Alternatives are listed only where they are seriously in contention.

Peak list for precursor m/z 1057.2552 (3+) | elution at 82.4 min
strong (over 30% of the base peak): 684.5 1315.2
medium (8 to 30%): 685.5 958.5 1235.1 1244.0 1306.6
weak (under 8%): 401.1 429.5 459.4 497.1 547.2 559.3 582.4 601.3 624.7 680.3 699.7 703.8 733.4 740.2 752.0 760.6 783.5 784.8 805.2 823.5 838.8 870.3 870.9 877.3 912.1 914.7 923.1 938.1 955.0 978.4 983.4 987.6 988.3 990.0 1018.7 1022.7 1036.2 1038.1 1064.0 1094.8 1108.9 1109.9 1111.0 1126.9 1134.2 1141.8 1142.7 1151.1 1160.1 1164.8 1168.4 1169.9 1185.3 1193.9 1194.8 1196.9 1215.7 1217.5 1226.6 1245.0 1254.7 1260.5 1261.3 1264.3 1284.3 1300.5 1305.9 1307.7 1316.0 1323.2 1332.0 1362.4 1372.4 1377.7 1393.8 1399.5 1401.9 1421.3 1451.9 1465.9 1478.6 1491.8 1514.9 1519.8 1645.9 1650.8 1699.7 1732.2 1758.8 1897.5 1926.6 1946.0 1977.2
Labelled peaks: 684.5: y7; 783.5: y8; 1519.8: y15; 760.6: y15++; 958.5: y19++; 1022.7: y20++; 1215.7: y24++; 1315.2: y26++; 1478.6: y29++; 429.5: b4; 1650.8: b16; 1244.0: b24++; 1306.6: y26-NH3++; 1235.1: b24-H2O++; 685.5: y7 isotope
Top hit: LTDVIPTTLDGKPVLSPDNPLLSVPSNPAAK - high
Monoisotopic mass: 3168.7282 Da | Precursor mass error: +4.9 ppm | Neutral mass: 3168.744 Da | Residues the ladder does not order: L1-T2, D3-V4, P6-T7, T8-G11, P13-S16, P17-S23, P25-K31

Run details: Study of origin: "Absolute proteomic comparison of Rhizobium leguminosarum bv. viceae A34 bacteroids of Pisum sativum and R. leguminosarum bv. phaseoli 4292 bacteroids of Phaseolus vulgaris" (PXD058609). Experimental condition: material: root nodule bacteroids. Proteins were subjected to digestion with trypsin. Spectra from LTQ Orbitrap, fragmentation method CID. Fragment m/z values are accurate only to about 0.5.